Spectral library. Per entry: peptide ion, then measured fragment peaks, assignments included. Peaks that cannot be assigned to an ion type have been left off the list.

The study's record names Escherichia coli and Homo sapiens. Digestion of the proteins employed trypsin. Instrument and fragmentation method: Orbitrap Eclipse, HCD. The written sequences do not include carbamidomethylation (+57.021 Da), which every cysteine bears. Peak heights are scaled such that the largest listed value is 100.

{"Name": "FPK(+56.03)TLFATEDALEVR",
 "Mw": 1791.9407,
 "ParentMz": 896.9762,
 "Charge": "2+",
 "mz_array": [120.081, 175.119, 197.128, 201.123, 215.139, 217.133, 229.118, 243.134, 245.128, 254.186, 274.187, 282.181, 365.218, 383.229, 411.239, 429.249, 496.313, 512.287, 530.298, 587.351, 615.387, 625.370, 643.382, 702.378, 823.444, 831.420, 887.973, 932.469, 1003.505, 1150.572, 1263.657, 1346.693, 1364.704, 1548.821],
 "intensity_array": [25, 28, 8, 18, 8, 15, 7, 8, 11, 10, 22, 36, 21, 21, 7, 65, 8, 15, 20, 33, 11, 8, 12, 12, 32, 14, 11, 36, 69, 100, 56, 7, 89, 27],
 "assignment": ["immonium F", "y1", "TL-18 internal", "EV-28 internal", "TL internal", "a2", "EV internal", "LE internal", "b2", "PK(+56.03)-28 internal", "y2", "PK(+56.03) internal", "PK(+56.03)T-18 internal", "PK(+56.03)T internal", "b3-18", "b3", "PK(+56.03)TL internal", "b4-18", "b4", "y5", "a5", "b5-18", "b5", "y6", "y14(2+)", "y7", "precursor-18(2+)", "y8", "y9", "y10", "y11", "y12-18", "y12", "y13"]}
How sure: 90%

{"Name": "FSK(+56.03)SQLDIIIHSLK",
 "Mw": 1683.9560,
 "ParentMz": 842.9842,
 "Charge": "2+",
 "mz_array": [110.071, 120.080, 129.102, 147.112, 242.186, 347.229, 357.176, 401.218, 419.229, 466.276, 484.288, 597.373, 710.456, 725.935, 823.541, 938.567, 1051.650, 1179.710, 1180.712, 1266.740],
 "intensity_array": [23, 65, 88, 38, 17, 42, 22, 100, 49, 17, 87, 44, 38, 21, 25, 60, 62, 31, 31, 88],
 "assignment": ["immonium H", "immonium F", "y1-18", "y1", "y2-18", "y3", "QLD internal", "b3-18", "b3", "y4-18", "y4", "y5", "y6", "y12(2+)", "y7", "y8", "y9", "y10", "y10+i", "y11"]}
How sure: 90%

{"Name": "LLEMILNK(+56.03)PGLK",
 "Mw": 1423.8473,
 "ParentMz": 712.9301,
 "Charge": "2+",
 "mz_array": [102.055, 129.102, 147.113, 199.180, 227.175, 356.218, 374.174, 414.271, 487.259, 598.393, 825.518, 938.602, 1069.641, 1198.682],
 "intensity_array": [16, 26, 10, 75, 67, 45, 19, 100, 25, 24, 86, 43, 36, 38],
 "assignment": ["immonium E", "y1-18", "y1", "a2", "b2", "b3", "LEM internal", "y4", "b4", "y5", "y7", "y8", "y9", "y10"]}
How sure: 90%